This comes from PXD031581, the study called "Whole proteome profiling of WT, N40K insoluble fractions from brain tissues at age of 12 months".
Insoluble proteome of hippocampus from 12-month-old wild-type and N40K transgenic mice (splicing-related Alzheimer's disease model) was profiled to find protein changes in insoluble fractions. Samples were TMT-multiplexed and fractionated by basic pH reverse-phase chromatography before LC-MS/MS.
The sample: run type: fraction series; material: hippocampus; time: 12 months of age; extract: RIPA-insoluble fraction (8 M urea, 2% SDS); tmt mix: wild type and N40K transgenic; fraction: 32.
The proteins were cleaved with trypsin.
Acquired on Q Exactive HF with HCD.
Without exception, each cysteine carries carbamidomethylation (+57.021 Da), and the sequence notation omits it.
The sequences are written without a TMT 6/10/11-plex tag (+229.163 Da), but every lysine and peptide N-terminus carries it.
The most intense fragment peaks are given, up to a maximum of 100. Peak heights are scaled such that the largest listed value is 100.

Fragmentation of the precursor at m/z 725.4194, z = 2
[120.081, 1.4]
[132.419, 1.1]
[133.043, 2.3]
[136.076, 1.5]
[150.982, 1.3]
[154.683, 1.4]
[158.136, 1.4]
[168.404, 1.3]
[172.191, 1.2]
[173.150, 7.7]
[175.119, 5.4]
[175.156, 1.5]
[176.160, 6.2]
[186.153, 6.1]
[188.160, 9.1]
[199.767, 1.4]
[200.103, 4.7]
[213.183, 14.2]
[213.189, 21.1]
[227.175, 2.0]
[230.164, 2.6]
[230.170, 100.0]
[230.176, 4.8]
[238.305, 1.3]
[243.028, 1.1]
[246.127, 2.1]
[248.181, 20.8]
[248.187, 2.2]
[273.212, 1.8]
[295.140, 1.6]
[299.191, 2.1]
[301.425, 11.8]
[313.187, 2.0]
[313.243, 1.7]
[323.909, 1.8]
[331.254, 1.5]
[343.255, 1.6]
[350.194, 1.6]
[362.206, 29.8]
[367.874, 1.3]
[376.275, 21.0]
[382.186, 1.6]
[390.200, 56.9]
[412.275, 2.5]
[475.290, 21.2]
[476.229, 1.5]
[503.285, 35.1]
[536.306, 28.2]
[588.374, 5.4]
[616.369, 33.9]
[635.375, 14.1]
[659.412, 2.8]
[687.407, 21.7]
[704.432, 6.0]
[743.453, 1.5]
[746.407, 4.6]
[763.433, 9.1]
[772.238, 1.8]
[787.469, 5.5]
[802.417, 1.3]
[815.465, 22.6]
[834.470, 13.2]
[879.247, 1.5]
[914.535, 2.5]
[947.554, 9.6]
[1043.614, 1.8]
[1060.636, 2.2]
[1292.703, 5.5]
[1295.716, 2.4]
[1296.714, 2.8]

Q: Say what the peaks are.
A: Imm-C(cam) (133.043), internal AQ (200.103), internal IL (227.175), tag ion (230.170), internal LAQ (313.187), a1 (362.206), y1 (376.275), b1 (390.200), a2 (475.290), b2 (503.285), y2 (536.306), a3 (588.374), b3 (616.369), y3 (635.375), a4 (659.412), b4 (687.407), y4-NH3 (746.407), y4 (763.433), a5 (787.469), b5 (815.465), y5 (834.470), b6 (914.535), y6 (947.554), y7-NH3 (1043.614), y7 (1060.636)

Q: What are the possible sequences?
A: CILAQVCK [99%]

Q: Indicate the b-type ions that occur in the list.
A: b1, b2, b3, b4, b5 and b6.

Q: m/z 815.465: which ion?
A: The ion b5 accounts for m/z 815.465: the first 5 residues (CILAQ), charge 1+.

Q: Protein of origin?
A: F-box/LRR-repeat protein 16 (Fbxl16, A2RT62), residues 115 to 122.

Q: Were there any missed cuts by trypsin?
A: Zero missed sites.